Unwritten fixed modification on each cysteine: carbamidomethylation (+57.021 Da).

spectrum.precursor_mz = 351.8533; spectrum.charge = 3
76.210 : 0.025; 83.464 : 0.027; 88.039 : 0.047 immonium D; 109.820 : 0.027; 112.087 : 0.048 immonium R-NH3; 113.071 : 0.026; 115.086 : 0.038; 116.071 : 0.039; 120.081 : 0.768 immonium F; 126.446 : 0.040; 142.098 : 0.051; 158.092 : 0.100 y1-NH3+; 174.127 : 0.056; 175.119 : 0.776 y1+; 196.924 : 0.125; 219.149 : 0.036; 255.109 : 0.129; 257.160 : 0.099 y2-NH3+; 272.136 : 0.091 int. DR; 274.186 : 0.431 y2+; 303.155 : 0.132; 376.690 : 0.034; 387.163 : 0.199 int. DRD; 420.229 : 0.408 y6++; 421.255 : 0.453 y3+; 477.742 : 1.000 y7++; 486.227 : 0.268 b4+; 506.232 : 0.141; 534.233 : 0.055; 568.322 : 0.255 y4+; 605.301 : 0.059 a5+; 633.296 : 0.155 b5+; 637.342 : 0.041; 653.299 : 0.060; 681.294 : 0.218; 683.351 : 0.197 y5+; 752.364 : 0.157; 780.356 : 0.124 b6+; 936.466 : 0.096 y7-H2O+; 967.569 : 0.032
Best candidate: VDRDFFVR (very high, 99%)
Modifications: none
Chemical formula: C48H72N14O13
Calculated mass: 1052.5403 Da
Error: -2.1 ppm
Share of listed intensity explained: 79%
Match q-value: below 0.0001
Species: Sordaria macrospora
Residues the ladder does not order: none

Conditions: Organism(s): Sordaria macrospora. Experimental condition: strain: R19027 (wild type); genotype: wild type; genome: PRJNA391581; material: mycelium; time: 7 days; medium: BMM liquid medium; method: trypsin digestion, pH 8. The protein sample was treated with trypsin for digestion.